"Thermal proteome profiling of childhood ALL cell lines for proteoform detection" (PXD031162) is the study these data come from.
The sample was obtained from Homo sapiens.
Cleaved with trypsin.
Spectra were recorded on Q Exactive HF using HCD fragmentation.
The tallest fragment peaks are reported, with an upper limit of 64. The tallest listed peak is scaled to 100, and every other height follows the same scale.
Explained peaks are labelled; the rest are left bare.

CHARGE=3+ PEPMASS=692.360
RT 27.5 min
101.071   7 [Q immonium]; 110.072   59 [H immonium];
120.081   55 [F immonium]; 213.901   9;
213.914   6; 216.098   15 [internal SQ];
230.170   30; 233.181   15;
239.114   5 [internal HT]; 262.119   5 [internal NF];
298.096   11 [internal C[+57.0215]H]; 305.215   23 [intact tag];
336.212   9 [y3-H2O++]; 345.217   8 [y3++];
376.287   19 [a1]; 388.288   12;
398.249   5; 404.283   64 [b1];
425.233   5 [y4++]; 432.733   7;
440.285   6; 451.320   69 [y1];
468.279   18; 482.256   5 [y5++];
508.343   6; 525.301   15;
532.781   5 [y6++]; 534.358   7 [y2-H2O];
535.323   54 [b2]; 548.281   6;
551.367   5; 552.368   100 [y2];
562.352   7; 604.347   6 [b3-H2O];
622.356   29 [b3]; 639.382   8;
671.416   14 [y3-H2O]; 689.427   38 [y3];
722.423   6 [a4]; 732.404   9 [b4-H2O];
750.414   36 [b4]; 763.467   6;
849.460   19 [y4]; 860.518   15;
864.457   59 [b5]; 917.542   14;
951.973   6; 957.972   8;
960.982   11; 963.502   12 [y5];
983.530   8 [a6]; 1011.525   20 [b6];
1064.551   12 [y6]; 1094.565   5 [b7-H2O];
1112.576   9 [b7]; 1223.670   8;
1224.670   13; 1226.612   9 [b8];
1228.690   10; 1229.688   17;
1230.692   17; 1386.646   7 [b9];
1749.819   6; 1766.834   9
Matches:
1. [+304.2071]-VMSQNFTNC[+57.0215]HTK[+304.2071] | confident
Chemical formula: C76[13C]14H145N21[15N]4O26S2; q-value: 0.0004; Source protein: Ras GTPase-activating protein-binding protein 1 (G3BP1, Q13283); Taxon: Homo sapiens; Stretches of unproven order: none